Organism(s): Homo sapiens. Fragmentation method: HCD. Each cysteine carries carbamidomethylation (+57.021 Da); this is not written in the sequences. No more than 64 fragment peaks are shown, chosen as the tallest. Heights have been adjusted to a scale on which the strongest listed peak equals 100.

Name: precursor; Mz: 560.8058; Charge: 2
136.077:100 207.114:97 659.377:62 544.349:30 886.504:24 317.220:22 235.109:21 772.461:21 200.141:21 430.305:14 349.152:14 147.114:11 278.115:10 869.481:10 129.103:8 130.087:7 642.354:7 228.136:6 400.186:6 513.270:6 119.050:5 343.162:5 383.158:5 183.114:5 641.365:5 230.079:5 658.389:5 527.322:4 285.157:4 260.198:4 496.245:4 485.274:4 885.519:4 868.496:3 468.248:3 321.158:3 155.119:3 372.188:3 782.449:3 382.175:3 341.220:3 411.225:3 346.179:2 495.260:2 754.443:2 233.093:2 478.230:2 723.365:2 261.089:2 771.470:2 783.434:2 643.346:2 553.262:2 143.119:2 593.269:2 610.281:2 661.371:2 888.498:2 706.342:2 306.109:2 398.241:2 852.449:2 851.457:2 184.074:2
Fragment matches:
136.077  imm(Y)
207.114  a2
659.377  y6
544.349  y5
886.504  y8
317.220  y3
235.109  b2
772.461  y7
200.141  int NI-CO
430.305  y4
349.152  b3
147.114  y1
278.115  int YN
869.481  y8-NH3
129.103  y1-H2O
130.087  y1-NH3
642.354  y6-NH3
228.136  int NI
400.186  int N[Deamidated]NIG
343.162  int NIN[Deamidated]
230.079  int N[Deamidated]N
527.322  y5-NH3
285.157  int NIG
260.198  y2
321.158  a3
398.241  int NIGI
Assignment: AYNIN[Deamidated]NIGIK (prob. 98%)
Formula: C50H81N13O16 | Monoisotopic mass: 1119.5924 Da | Mass error: +4.1 ppm | Backbone bonds with an ion: 8 of 9 | From protein: Spartin (SPART, Q8N0X7) | Location: 601-610